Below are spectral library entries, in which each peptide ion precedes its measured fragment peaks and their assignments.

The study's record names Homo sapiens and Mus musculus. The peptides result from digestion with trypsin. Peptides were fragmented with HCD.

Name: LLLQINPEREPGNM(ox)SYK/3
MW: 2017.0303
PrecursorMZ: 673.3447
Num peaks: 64
110.071 25
120.081 19
129.102 76 y1-H2O+
130.086 20 y1-NH3+
131.118 14
136.076 32 imm. Y
147.112 61 y1+
173.128 11
175.119 12
185.165 19
199.180 100 a2+
201.123 15
212.103 16 int. NP
213.159 9
225.123 10
227.175 80 b2+
242.149 45 int. LQ
260.197 13
261.157 18
400.194 41
448.719 13
468.318 11 b4+
491.740 12
494.238 15
497.233 16
505.743 17
506.245 27
539.777 11
562.791 13
586.275 14
596.309 21
608.825 11
654.303 14
662.306 34 y11++
663.348 10
685.344 23
687.325 24 y12-CH4SO++
709.351 14
719.322 47 y12++
743.863 22 y13-CH4SO++
775.380 10
775.866 75 y13++
779.363 58
782.375 11
799.384 72
807.896 34 y14-CH4SO++
812.372 18 y7+
813.395 9
830.893 12 y14-H2O++
831.385 28 y14-NH3++
839.887 49 y14++
856.436 10
864.438 68 y15-CH4SO++
887.424 12 y15-H2O++
887.927 16 y15-NH3++
892.445 32
896.437 94 y15++
944.467 11 y16-NH3++
952.971 14 y16++
987.466 16
1005.533 18
1010.478 14
1084.557 18
1323.615 16 y11+
Assignment confidence: probable, 90%

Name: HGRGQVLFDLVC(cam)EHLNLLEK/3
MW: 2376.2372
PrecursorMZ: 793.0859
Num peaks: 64
110.071 64 imm. H
120.081 53 imm. F
129.102 51 y1-H2O+
130.086 28 y1-NH3+
136.076 46
147.113 56 y1+
159.091 10
175.118 11
183.112 13
185.164 10
200.139 47 int. QV-CO
201.123 15
223.155 11
228.134 19 int. QV
240.134 11
258.144 19 y2-H2O+
272.160 23
276.155 16 y2+
296.149 22
304.174 10
318.174 11 b6++
324.146 41
332.192 20
374.713 26 b7++
389.212 41
504.233 13
505.760 100 b9++
520.255 27
521.255 54
562.302 45 b10++
625.979 14
628.293 11
629.278 11
634.342 23
635.336 16 b6+
646.305 36
684.367 10 y11++
729.453 11 y6+
748.420 12 b7+
756.372 14 b13++
764.414 14
774.401 27
775.388 55
787.073 14 prec-H2O+++
787.400 23
824.901 17 b14++
826.422 13
866.501 20 y7+
867.450 11
881.445 15 b15++
929.474 15
938.467 29 b16++
981.007 14
995.008 33 b17++
995.522 40
1010.514 40 b9+
1051.555 14 b18++
1052.537 13
1116.065 20 b19++
1123.597 17 b10+
1155.581 42 y9+
1222.666 20 b11+
1254.646 19 y10+
1262.673 89
Assignment confidence: confident, 99%